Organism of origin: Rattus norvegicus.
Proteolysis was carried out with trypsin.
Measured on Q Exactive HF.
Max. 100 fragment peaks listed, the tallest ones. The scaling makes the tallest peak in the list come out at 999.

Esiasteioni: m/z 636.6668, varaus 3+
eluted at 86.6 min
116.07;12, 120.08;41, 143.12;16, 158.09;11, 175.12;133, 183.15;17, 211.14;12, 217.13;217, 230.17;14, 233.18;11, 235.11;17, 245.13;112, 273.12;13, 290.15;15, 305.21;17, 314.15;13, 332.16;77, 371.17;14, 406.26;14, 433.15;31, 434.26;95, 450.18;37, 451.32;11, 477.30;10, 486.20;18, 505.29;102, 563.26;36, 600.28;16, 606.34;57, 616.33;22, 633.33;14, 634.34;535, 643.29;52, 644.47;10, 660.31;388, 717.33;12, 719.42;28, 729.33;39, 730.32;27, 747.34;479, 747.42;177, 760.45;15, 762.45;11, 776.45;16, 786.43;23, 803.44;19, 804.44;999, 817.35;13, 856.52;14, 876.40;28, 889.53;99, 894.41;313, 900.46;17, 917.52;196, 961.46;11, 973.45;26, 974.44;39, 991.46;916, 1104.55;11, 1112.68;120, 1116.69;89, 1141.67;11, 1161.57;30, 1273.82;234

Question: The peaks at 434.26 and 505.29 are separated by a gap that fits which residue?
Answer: The spacing of 71.03 matches alanine (A), whose residue mass is 71.04.

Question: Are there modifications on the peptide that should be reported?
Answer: Yes. On the peptide: a TMTpro tag on the N-terminus and carbamidomethylation on C12.

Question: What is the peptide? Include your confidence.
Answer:
1. [+304.2071]-EAELGLPFSPLC[+57.0215]DR: 0.99

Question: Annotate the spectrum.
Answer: 804.44: b5 | 991.46: y8 | 634.34: b3 | 747.34: y6 | 660.31: y5 | 894.41: y7 | 217.13: internal PF-CO | 917.52: b6 | 747.42: b4 | 175.12: y1 | 245.13: internal PF | 505.29: b2 | 889.53: a6 | 434.26: b1 | 332.16: internal PFS | 606.34: a3 | 643.29: y5-NH3 | 120.08: imm F | 974.44: y8-NH3 | 729.33: y6-H2O | 450.18: y3 | 563.26: y4 | 433.15: y3-NH3 | 1161.57: y10 | 719.42: a4 | 876.40: y7-H2O | 730.32: y6-NH3 | 973.45: y8-H2O | 786.43: b5-H2O | 616.33: b3-H2O | 486.20: internal PLC[+57.0215]D | 235.11: internal FS | 183.15: internal LP-CO | 305.21: intact tag | 776.45: a5 | 290.15: y2 | 406.26: a1 | 371.17: internal PLC[+57.0215] | 273.12: y2-NH3 | 314.15: internal PFS-H2O | 211.14: internal LP | 158.09: y1-NH3 | 1104.55: y9 | 477.30: a2

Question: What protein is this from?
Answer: Dual specificity calcium/calmodulin-dependent 3',5'-cyclic nucleotide phosphodiesterase 1B (Pde1b, Q01066), residues 398 to 411; the same sequence is also encoded elsewhere (other genes: 2).

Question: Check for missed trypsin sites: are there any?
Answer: No missed cleavages.